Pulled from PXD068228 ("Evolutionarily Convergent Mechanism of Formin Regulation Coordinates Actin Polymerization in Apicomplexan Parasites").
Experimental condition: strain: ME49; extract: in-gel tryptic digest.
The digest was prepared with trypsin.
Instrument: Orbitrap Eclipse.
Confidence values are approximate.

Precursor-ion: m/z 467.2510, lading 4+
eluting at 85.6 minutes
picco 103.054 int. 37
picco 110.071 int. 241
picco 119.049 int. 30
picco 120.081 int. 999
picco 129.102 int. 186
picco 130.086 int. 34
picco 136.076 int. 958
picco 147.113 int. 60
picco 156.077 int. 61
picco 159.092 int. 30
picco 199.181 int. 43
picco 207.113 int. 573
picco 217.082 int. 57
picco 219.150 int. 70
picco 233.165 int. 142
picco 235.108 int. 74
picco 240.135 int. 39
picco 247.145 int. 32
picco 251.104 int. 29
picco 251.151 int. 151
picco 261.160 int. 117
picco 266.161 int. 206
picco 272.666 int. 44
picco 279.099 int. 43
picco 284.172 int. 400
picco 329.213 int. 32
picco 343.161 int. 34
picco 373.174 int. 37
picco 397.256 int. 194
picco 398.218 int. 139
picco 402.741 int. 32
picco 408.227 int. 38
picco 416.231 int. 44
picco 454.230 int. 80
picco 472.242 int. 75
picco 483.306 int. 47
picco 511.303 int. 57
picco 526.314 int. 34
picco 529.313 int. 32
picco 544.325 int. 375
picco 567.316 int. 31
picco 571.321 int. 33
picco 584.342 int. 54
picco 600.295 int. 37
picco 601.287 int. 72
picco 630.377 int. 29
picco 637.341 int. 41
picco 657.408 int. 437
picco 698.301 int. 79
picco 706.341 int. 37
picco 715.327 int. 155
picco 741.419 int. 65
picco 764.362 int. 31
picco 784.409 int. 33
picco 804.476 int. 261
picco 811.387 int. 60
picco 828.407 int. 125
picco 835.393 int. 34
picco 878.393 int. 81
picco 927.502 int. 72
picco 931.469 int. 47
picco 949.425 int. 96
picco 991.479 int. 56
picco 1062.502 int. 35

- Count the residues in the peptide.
  Its length is 15 residues.

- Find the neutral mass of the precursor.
  Evaluating 4 × (m/z − 1.00728) gives 1864.975 Da.

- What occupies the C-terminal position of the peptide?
  K (lysine).

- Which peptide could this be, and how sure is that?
  AYDEKVENLFLFLHK
Confidence: confident
Could also be: none

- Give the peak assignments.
  147.113 [y1] | 284.172 [y2] | 397.256 [y3] | 544.325 [y4] | 272.666 [y4++] | 657.408 [y5] | 804.476 [y6] | 402.741 [y6++] | 235.108 [b2] | 706.341 [b6] | 949.425 [b8] | 1062.502 [b9] | 129.102 [y1-H2O] | 130.086 [y1-NH3] | 266.161 [y2-H2O] | 526.314 [y4-H2O] | 207.113 [a2] | 233.165 [LF-CO internal] | 251.104 [YD-CO internal] | 251.151 [LH internal] | 261.160 [LF internal] | 279.099 [YD internal] | 343.161 [VEN internal] | 373.174 [DEK internal] | 398.218 [FLH internal] | 408.227 [FLF internal] | 472.242 [DEKV internal] | 511.303 [LFLH internal] | 110.071 [immonium H] | 120.081 [immonium F] | 136.076 [immonium Y]

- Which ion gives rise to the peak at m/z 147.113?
  The signal at m/z 147.113 corresponds to y1, namely the last residue (K), charge 1+.

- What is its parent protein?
  Guanylate-binding protein, N-terminal domain-containing protein (TGME49_304990, A0A125YQM6), residues 819 to 833.